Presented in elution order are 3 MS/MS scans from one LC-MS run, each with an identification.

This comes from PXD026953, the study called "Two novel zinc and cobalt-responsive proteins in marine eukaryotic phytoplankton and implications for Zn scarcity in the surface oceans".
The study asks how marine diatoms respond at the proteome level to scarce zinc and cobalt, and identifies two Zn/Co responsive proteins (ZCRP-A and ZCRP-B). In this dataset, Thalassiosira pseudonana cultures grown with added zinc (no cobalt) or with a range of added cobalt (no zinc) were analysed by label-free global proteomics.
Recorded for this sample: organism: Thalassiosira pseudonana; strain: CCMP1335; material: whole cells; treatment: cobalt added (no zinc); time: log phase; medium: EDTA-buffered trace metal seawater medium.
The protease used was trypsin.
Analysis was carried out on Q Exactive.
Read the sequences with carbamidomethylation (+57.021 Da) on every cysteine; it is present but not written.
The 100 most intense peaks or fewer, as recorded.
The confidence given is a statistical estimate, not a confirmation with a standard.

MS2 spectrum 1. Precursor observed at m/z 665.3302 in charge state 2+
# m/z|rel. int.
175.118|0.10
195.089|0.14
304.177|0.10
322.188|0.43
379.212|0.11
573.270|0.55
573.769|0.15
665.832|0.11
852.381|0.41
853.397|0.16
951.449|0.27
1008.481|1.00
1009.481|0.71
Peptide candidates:
* LAHGVSNEEFAR | 90%
PTMs: none
Explained intensity: 94%
Bonds covered: 5 of 11
Source protein: Uncharacterized protein (THAPSDRAFT_36107, B8C8S2)
Assigned peaks:
y9: 1008.481
y9 M+1: 1009.481
y10^2+: 573.270
b3: 322.188
y7: 852.381
y8: 951.449
y10^2+ M+1: 573.769
int(HG): 195.089
b4: 379.212
b3-18: 304.177
y1: 175.118

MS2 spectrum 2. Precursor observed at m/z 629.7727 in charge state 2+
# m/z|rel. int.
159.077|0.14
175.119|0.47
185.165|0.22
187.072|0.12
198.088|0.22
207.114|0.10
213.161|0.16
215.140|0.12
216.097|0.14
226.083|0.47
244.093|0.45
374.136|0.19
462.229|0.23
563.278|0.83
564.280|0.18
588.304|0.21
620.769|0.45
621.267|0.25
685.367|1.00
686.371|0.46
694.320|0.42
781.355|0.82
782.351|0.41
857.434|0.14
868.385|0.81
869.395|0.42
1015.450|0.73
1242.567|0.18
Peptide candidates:
* QDFSSMTSAER | 99%
PTMs: none
Explained intensity: 72%
Bonds covered: 7 of 10
Source protein: Uncharacterized protein (THAPSDRAFT_20931, B8BRJ3)
Assigned peaks:
y5: 563.278
y7: 781.355
y8: 868.385
y9: 1015.450
b2-18: 226.083
y1: 175.119
precursor-18^2+: 620.769
b2: 244.093
y6: 694.320
y8 M+1: 869.395
y7 M+1: 782.351
precursor-18^2+ M+1: 621.267
y4: 462.229
b3-17: 374.136
y5 M+1: 564.280
int(SA): 159.077
a2: 216.097

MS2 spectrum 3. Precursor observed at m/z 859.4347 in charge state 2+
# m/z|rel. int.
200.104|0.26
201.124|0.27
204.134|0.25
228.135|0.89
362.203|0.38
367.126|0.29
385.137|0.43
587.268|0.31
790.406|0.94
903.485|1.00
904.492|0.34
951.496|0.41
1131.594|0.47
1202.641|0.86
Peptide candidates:
* EGSELADIINSNISAGK | 90%
PTMs: none
Explained intensity: 86%
Bonds covered: 6 of 16
Source protein: UMP-CMP kinase (THAPSDRAFT_2946, B8BVT3)
Assigned peaks:
y9: 903.485
y8: 790.406
int(IN): 228.135
y12: 1202.641
y11: 1131.594
b4-18: 385.137
y4: 362.203
y9 M+1: 904.492
b6: 587.268
int(IS): 201.124
y2: 204.134